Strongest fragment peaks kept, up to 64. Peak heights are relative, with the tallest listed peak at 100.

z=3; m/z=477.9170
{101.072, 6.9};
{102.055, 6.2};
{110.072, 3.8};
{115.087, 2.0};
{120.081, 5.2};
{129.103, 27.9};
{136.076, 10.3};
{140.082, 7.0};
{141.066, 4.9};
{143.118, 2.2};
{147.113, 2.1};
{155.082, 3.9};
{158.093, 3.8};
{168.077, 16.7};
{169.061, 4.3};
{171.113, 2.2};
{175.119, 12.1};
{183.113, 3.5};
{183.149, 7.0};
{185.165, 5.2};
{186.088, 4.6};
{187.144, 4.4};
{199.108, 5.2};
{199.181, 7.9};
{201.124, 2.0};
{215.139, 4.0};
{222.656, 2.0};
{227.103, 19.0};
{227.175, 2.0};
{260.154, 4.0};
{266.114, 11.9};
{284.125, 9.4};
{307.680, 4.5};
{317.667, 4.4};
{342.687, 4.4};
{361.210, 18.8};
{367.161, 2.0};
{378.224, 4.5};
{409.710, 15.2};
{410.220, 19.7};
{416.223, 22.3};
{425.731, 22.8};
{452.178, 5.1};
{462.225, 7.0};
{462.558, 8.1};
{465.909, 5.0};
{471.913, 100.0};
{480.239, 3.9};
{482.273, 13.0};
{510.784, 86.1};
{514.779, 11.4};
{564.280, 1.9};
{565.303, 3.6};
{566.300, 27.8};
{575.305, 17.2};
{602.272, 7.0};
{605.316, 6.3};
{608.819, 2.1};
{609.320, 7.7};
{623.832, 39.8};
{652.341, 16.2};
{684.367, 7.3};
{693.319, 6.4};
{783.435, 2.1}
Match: QGPEGLEVSFRGR
Conf.: 99%
PTMs: none
Molecular formula: C61H98N20O20
Theoretical neutral mass: 1430.7266 Da
Error: +1.8 ppm
Bonds covered: 8 of 12
From protein: Ribonuclease H2 subunit C (RNASEH2C, Q8TDP1)
Position in protein: 54-66
Taxon: Homo sapiens
Measured neutral mass: 1430.729 Da
What each peak is: a(1) (101.07), immonium E (102.06), immonium F (120.08), int(GL-CO) (143.12), int(GP) (155.08), a(2) (158.09), b(2)-H2O (168.08), b(2)-NH3 (169.06), int(GL) (171.11), y(1) (175.12), b(2) (186.09), int(PE-CO) (199.11), int(PE) (227.10), b(3)-NH3 (266.11), int(GPE) (284.13), y(6)^2 (361.21), y(11)^3 (416.22), y(7)^2 (425.73), b(5)-NH3 (452.18), parent-H2O^3 (471.91), y(8)^2 (482.27), y(9)^2 (510.78), b(6)-H2O (564.28), y(10)-H2O^2 (566.30), y(10)^2 (575.31), y(5)-NH3 (605.32), y(11)^2 (623.83), y(12)^2 (652.34), b(7)-H2O (693.32)

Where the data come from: In terms of species, the sample is from Homo sapiens. Sample details: strain: K562; material: cytoplasmic fraction; extract: total protein; method: nanoLC-MS/MS Q Exactive Plus, data-dependent. The proteins underwent trypsin digestion. The technique used to fragment the peptides was HCD.